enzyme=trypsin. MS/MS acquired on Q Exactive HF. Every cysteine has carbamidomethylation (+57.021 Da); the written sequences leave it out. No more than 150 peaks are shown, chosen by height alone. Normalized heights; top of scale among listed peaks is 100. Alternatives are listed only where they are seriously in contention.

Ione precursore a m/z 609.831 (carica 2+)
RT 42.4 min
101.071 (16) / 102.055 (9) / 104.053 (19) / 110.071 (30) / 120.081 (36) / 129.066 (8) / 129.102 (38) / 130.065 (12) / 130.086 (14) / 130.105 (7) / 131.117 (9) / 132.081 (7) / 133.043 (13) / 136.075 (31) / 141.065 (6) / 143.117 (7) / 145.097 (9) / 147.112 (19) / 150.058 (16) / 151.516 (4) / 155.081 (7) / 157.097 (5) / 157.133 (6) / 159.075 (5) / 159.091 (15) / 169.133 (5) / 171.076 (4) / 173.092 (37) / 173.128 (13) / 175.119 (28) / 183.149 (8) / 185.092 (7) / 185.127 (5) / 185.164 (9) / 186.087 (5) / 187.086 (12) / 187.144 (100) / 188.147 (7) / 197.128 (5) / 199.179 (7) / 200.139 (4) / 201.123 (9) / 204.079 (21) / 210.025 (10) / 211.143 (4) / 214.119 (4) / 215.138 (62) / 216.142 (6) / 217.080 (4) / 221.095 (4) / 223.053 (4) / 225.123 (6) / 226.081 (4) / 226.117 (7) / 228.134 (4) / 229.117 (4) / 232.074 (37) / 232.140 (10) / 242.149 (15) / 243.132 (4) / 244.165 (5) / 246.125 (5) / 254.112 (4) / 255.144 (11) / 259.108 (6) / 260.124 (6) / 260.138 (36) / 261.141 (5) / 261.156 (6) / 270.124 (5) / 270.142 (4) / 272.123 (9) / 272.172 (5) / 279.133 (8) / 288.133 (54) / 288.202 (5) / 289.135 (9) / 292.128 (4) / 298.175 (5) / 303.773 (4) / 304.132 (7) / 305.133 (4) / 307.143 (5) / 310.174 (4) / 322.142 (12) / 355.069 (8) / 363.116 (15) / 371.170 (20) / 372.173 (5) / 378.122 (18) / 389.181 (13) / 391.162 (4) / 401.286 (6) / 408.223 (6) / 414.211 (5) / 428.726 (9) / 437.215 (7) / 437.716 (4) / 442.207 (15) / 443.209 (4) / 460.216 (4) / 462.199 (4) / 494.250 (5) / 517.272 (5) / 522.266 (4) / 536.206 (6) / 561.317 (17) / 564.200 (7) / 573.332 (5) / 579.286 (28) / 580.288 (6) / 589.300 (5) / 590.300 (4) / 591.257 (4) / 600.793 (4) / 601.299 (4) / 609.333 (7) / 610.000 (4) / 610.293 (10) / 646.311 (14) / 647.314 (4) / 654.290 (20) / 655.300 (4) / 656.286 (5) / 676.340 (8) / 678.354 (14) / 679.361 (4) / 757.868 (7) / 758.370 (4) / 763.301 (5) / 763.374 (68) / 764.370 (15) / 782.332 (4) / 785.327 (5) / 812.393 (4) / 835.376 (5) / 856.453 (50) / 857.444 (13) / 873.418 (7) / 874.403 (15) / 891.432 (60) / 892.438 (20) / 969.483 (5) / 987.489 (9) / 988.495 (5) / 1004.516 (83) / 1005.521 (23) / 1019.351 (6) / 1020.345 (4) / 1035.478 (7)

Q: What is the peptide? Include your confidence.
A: TIIQSDCIIR
Assignment confidence: confident, 99%

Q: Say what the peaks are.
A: 175.119 y1 | 288.202 y2 | 401.286 y3 | 561.317 y4 | 676.340 y5 | 763.374 y6 | 891.432 y7 | 1004.516 y8 | 215.138 b2 | 873.418 y7-H2O | 874.403 y7-NH3 | 437.215 y7-H2O 2+ | 987.489 y8-NH3 | 494.250 y8-NH3 2+ | 197.128 b2-H2O | 187.144 a2 | 101.071 Imm-Q | 133.043 Imm-C(cam) | 188.147 a2 isotope | 216.142 b2 isotope | 437.716 y7-H2O 2+ isotope | 764.370 y6 isotope | 892.438 y7 isotope | 988.495 y8-NH3 isotope | 1005.521 y8 isotope

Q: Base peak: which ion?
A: m/z 187.144 is a2: the first 2 residues (TI), charge 1+, minus CO.

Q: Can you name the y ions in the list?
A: y1, y2, y3, y4, y5, y6, y7 and y8.

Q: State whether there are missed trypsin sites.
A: Zero.

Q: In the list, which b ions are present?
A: b2.